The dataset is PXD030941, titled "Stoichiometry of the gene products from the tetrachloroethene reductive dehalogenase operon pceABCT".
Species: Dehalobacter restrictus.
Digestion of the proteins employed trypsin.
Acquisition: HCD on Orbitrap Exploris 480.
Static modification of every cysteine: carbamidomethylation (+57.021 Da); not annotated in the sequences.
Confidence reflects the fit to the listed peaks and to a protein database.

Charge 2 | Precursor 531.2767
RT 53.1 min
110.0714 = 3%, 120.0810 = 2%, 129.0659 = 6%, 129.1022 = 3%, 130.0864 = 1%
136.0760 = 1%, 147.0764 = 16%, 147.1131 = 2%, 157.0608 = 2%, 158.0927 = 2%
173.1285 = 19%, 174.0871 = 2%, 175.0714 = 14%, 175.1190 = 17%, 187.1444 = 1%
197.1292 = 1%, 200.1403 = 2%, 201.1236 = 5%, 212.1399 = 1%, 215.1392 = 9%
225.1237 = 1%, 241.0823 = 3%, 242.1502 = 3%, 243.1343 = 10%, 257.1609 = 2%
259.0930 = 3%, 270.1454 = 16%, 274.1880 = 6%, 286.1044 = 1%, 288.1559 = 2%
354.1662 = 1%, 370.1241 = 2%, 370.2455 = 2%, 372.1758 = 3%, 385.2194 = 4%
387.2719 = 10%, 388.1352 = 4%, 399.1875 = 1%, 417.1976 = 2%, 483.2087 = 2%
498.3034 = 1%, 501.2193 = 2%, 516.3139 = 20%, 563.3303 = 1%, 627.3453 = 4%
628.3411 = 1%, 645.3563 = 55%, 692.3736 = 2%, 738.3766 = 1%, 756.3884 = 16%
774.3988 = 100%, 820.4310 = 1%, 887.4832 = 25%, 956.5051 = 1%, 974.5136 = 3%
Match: SSIEEELVR (very high)
Modifications: none
Monoisotopic mass: 1060.5401 Da
Error: -1.1 ppm
Cleavages seen: 8 of 8
From protein: YicC family protein (GQ588_11175, A0A857DM09)
Organism: Dehalobacter restrictus
Matched peaks: 147.0764 = a2, 157.0608 = b2-H2O, 158.0927 = y1-NH3, 173.1285 = int SI-CO, 175.0714 = b2, 175.1190 = y1, 201.1236 = int SI, 215.1392 = int IE-CO, 225.1237 = int IE-H2O, 241.0823 = int EE-H2O, 243.1343 = int IE, 257.1609 = y2-NH3, 259.0930 = int EE, 270.1454 = b3-H2O, 274.1880 = y2, 288.1559 = b3, 354.1662 = int IEE-H2O, 370.1241 = int EEE-H2O, 370.2455 = y3-NH3, 372.1758 = int IEE, 387.2719 = y3, 388.1352 = int EEE, 399.1875 = b4-H2O, 417.1976 = b4, 498.3034 = y4-H2O, 501.2193 = int IEEE, 516.3139 = y4, 627.3453 = y5-H2O, 645.3563 = y5, 756.3884 = y6-H2O, 774.3988 = y6, 887.4832 = y7, 956.5051 = y8-H2O, 974.5136 = y8